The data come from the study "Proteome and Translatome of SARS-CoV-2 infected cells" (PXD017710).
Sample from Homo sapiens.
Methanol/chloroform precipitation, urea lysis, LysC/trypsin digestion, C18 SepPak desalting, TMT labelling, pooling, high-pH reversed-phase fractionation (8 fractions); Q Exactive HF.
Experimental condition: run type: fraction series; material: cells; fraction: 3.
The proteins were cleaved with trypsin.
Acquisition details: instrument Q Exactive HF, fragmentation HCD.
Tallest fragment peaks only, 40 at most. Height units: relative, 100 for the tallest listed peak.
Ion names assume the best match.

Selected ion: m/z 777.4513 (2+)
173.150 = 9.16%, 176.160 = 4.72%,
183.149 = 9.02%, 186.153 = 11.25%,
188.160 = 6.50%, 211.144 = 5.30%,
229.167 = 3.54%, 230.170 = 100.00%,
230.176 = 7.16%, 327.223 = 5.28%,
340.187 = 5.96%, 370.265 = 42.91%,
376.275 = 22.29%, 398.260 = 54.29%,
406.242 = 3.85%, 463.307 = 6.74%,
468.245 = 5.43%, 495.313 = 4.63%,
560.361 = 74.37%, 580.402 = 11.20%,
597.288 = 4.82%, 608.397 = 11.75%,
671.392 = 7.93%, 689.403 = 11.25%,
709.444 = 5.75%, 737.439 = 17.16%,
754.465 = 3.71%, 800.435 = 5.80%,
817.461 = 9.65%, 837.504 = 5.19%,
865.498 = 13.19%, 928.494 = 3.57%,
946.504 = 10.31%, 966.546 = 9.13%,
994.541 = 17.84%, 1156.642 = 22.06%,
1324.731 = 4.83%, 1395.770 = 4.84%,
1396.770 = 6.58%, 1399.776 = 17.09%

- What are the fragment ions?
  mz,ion
230.170,cleaved tag
560.361,y3
398.260,b2
370.265,a2
376.275,y1
1156.642,y8
994.541,b7
737.439,b5
865.498,b6
608.397,b4
689.403,y4
580.402,a4
946.504,y6
817.461,y5
966.546,a7
183.149,internal PI-CO
671.392,y4-H2O
463.307,y2
340.187,internal PIE
800.435,y5-NH3
709.444,a5
468.245,internal PIEQ
211.144,internal PI
327.223,b1
837.504,a6
597.288,internal PIEQE
495.313,b3
928.494,y6-H2O

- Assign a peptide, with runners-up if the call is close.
  (+229.16)-PAPIEQEPSK(+229.16)
How sure: 99%

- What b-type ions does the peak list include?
  b1, b2, b3, b4, b5, b6 and b7.

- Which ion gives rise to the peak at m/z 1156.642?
  You are looking at y8 at m/z 1156.642, which corresponds to the last 8 residues (PIEQEPSK), charge 1+.

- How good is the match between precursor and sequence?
  The computed m/z is 777.4506; the error is therefore +0.9 ppm.

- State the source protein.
  Serine--tRNA ligase, cytoplasmic (SARS1, P49591), residues 473 to 482.